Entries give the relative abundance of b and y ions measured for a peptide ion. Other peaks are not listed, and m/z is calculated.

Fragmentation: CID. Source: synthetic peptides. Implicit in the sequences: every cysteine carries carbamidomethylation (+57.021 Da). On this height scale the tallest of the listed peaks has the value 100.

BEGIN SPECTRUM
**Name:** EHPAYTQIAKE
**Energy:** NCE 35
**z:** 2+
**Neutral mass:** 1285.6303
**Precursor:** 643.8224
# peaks
267.109 [16%] [b2], 276.155 [4%] [y2], 347.193 [3%] [y3], 435.199 [1%] [b4], 460.277 [2%] [y4], 470.730 [2%] [b8++]
506.248 [2%] [b9++], 510.772 [13%] [y9++], 570.296 [11%] [b10++], 579.301 [7%] [y10++], 588.335 [3%] [y5], 598.262 [3%] [b5]
689.383 [6%] [y6], 827.368 [2%] [b7], 852.446 [6%] [y7], 923.483 [5%] [y8], 940.452 [4%] [b8], 1011.489 [11%] [b9]
1020.536 [100%] [y9], 1139.584 [3%] [b10]
END SPECTRUM

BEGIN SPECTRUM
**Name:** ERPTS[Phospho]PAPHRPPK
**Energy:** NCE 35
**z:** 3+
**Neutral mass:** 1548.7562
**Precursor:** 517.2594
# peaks
286.151 [1%] [b2], 317.693 [1%] [y5++], 341.218 [3%] [y3], 366.219 [49%] [y6++], 401.738 [2%] [y7++], 410.173 [1%] [b7++]
450.264 [100%] [y8++], 497.319 [4%] [y4], 584.287 [3%] [y10++], 605.280 [1%] [b10++], 632.814 [3%] [y11++], 634.378 [3%] [y5]
651.250 [1%] [b5], 653.806 [1%] [b11++], 702.333 [2%] [b12++], 731.431 [7%] [y6], 802.468 [2%] [y7], 819.340 [2%] [b7]
END SPECTRUM

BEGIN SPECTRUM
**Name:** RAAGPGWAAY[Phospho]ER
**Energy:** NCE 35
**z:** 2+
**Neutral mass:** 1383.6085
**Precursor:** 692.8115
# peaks
228.146 [26%] [b2], 255.643 [4%] [b6++], 299.183 [40%] [b3], 304.162 [13%] [y2], 348.682 [1%] [b7++], 356.204 [53%] [b4]
384.201 [4%] [b8++], 438.176 [2%] [y6++], 453.257 [9%] [b5], 466.687 [5%] [y7++], 510.278 [54%] [b6], 515.213 [17%] [y8++]
541.234 [14%] [b10++], 543.724 [4%] [y9++], 547.191 [50%] [y3], 579.242 [8%] [y10++], 614.761 [11%] [y11++], 618.228 [70%] [y4]
689.265 [2%] [y5], 696.358 [6%] [b7], 767.395 [73%] [b8], 838.432 [78%] [b9], 875.345 [42%] [y6], 932.366 [42%] [y7]
1029.419 [90%] [y8], 1081.462 [32%] [b10], 1086.440 [100%] [y9], 1157.478 [88%] [y10], 1210.504 [94%] [b11], 1228.515 [35%] [y11]
END SPECTRUM

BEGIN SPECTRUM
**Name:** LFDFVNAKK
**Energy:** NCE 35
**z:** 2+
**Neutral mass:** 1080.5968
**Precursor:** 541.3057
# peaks
261.160 [25%] [b2], 353.716 [1%] [y6++], 376.187 [30%] [b3], 411.229 [4%] [y7++], 460.288 [55%] [y4], 484.764 [34%] [y8++]
523.255 [19%] [b4], 559.356 [38%] [y5], 622.324 [15%] [b5], 706.425 [32%] [y6], 821.452 [100%] [y7], 935.499 [11%] [b8]
968.520 [6%] [y8]
END SPECTRUM

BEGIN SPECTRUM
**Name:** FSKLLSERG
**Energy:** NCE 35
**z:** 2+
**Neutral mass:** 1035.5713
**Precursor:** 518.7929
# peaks
224.611 [1%] [y4++], 232.140 [4%] [y2], 235.108 [3%] [b2], 281.153 [3%] [y5++], 338.705 [1%] [b6++], 361.183 [6%] [y3]
363.203 [12%] [b3], 401.743 [70%] [y7++], 403.226 [5%] [b7++], 445.259 [35%] [y8++], 448.215 [52%] [y4], 476.287 [34%] [b4]
481.277 [16%] [b8++], 561.299 [100%] [y5], 589.371 [18%] [b5], 674.383 [91%] [y6], 676.403 [20%] [b6], 802.478 [14%] [y7]
805.445 [3%] [b7], 889.510 [3%] [y8]
END SPECTRUM

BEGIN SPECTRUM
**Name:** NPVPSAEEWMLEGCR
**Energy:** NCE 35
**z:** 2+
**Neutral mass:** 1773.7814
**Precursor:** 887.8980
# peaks
311.171 [16%] [b3], 392.171 [5%] [y3], 521.214 [6%] [y4], 634.298 [6%] [y5], 684.290 [1%] [y11++], 695.336 [1%] [b7]
732.816 [29%] [y12++], 765.338 [7%] [y6], 782.350 [31%] [y13++], 824.378 [3%] [b8], 830.877 [8%] [y14++], 951.418 [6%] [y7]
1010.458 [2%] [b9], 1080.460 [5%] [y8], 1141.498 [2%] [b10], 1209.503 [5%] [y9], 1254.582 [2%] [b11], 1280.540 [3%] [y10]
1367.572 [4%] [y11], 1383.625 [3%] [b12], 1464.625 [100%] [y12], 1563.693 [2%] [y13]
END SPECTRUM

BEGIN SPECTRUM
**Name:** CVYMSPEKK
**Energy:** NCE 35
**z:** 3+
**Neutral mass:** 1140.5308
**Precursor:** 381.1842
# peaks
138.108 [6%] [y2++], 147.113 [3%] [y1], 251.155 [19%] [y4++], 260.106 [17%] [b2], 275.208 [11%] [y2], 294.671 [14%] [y5++]
360.191 [25%] [y6++], 404.250 [3%] [y3], 423.170 [11%] [b3], 441.723 [100%] [y7++], 491.257 [8%] [y8++], 498.220 [8%] [b8++]
501.303 [39%] [y4], 554.210 [17%] [b4], 588.335 [14%] [y5], 641.242 [6%] [b5]
END SPECTRUM

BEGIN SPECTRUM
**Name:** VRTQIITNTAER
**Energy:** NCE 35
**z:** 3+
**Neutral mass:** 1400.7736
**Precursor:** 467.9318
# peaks
175.119 [2%] [y1], 295.648 [4%] [y5++], 299.687 [18%] [b5++], 304.162 [6%] [y2], 346.172 [19%] [y6++], 356.229 [100%] [b6++]
357.224 [3%] [b3], 375.199 [22%] [y3], 402.714 [12%] [y7++], 406.753 [48%] [b7++], 459.256 [5%] [y8++], 476.246 [11%] [y4]
485.283 [10%] [b4], 514.298 [21%] [b9++], 549.817 [5%] [b10++], 590.289 [24%] [y5], 598.367 [62%] [b5], 614.338 [3%] [b11++]
691.337 [53%] [y6], 711.451 [22%] [b6], 804.421 [5%] [y7], 812.499 [4%] [b7], 926.542 [2%] [b8]
END SPECTRUM

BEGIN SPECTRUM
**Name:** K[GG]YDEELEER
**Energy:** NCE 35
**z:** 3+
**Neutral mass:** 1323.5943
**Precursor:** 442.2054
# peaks
175.119 [3%] [y1], 217.106 [5%] [y3++], 273.648 [38%] [y4++], 304.162 [22%] [y2], 325.643 [6%] [b4++], 338.169 [3%] [y5++]
390.164 [37%] [b5++], 402.690 [1%] [y6++], 406.208 [6%] [b2], 433.204 [100%] [y3], 446.706 [1%] [b6++], 460.204 [3%] [y7++]
511.227 [20%] [b7++], 521.235 [5%] [b3], 546.288 [34%] [y4], 575.749 [2%] [b8++], 650.278 [9%] [b4], 675.331 [4%] [y5]
779.321 [34%] [b5], 892.405 [3%] [b6]
END SPECTRUM